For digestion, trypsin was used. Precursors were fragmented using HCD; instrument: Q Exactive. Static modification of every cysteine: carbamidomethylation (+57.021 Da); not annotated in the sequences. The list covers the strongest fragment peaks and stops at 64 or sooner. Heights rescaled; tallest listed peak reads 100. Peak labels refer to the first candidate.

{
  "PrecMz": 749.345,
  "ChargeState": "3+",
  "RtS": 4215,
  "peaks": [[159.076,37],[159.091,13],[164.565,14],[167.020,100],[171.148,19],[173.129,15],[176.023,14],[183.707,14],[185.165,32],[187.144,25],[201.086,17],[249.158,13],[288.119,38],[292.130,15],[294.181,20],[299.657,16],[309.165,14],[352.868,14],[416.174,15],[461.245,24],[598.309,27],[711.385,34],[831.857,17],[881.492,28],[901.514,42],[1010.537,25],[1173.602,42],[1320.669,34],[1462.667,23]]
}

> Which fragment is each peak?
1173.602 = y10, 288.119 = b3, 159.076 = b2, 1320.669 = y11, 711.385 = y6, 881.492 = y8, 598.309 = y5, 1010.537 = y9, 461.245 = y4, 201.086 = internal EA, 299.657 = y5++, 292.130 = internal YQ

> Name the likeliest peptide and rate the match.
- TGEMTDYQFYEAVIHSQAR	confident, 99%

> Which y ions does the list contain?
y4, y5, y6, y8, y9, y10 and y11.

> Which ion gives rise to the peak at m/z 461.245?
At m/z 461.245: y4, corresponding to the last 4 residues (SQAR), charge 1+.